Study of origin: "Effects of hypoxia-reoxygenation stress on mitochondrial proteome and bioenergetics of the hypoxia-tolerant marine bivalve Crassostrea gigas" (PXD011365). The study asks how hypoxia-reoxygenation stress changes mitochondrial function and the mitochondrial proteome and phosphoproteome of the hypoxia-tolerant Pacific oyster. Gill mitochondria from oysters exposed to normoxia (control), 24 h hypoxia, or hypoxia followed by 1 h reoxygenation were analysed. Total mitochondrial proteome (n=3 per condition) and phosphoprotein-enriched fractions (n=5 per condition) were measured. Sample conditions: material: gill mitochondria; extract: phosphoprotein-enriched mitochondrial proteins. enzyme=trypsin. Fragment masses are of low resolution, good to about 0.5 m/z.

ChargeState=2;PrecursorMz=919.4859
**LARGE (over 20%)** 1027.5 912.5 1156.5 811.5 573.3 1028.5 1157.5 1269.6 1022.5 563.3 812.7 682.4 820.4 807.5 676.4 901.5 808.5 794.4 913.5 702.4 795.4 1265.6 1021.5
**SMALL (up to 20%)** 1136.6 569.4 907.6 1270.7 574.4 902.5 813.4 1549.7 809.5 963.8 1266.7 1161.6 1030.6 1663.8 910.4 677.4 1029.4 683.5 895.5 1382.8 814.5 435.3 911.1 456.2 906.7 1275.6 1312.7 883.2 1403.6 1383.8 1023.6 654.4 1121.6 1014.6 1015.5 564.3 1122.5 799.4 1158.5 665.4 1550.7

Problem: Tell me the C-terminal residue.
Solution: R (arginine).

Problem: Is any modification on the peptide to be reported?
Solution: Modifications to report: none.

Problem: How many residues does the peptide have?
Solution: The peptide is 16 residues long.

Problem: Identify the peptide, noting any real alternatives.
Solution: NVLELLEDPLEGQVNR
Confidence in the match: 0.99

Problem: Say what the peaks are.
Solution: y5 573.3, y6 702.4, y8 912.5, y9 1027.5, y10 1156.5, y11 1269.6, y12 1382.8, b4 456.2, b5 569.4, b6 682.4, b7 811.5, b10 1136.6, b11 1265.6, b14 1549.7, b15 1663.8, y8-NH3 895.5, b6-NH3 665.4, b7-NH3 794.4, a6 654.4, parent-H2O++ 910.4, y5 iso1 574.4, b6 iso1 683.5, b7 iso1 812.7, y8 iso1 913.5, y9 iso1 1028.5, y10 iso1 1157.5, b11 iso1 1266.7, y11 iso1 1270.7, y12 iso1 1383.8, b14 iso1 1550.7

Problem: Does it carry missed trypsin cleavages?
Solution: None.

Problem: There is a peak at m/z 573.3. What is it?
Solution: mz=573.3; ion=y5; description=the last 5 residues (GQVNR), charge 1+

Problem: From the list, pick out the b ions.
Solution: b4, b5, b6, b7, b10, b11, b14 and b15.